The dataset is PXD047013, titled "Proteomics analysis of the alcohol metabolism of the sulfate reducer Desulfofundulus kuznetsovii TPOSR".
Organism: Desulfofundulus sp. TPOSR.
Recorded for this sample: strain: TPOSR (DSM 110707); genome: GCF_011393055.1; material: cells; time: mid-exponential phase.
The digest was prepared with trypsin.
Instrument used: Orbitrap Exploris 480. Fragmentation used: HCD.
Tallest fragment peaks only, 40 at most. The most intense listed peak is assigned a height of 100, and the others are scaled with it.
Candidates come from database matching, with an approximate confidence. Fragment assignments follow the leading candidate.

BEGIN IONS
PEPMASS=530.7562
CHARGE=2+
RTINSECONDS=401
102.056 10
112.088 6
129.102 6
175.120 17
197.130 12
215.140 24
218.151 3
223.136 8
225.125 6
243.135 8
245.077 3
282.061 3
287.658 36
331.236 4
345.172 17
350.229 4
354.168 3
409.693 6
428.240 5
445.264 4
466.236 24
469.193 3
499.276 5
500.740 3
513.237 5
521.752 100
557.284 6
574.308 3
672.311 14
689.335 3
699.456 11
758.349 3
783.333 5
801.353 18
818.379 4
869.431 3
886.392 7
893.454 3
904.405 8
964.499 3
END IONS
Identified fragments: y1 +R 175.120; y3 +NR 445.264; y4 +E 574.308; y4^2 287.658; y5 +D 689.335; y5^2 345.172; y6 +E 818.379; y6^2 409.693; y7^2 +L 466.236; b2 +EL 243.135; b7 886.392; y3-17 428.240; y4-17 557.284; y5-17 672.311; y6-17 801.353; b2-18 225.125; b3-18 354.168; b4-18 469.193; a1 102.056; a2 215.140; precursor-18^2 521.752; int. ED 245.077; R-17 immonium 112.088
Peptide candidates:
* ELEDENRR [0.99]
Elemental formula: C41H69N15O18
Calculated mass: 1059.4945 Da
Precursor mass error: +3.2 ppm
Intensity explained: 79%
Cleavages seen: 6 of 7
Observed mass: 1059.498 Da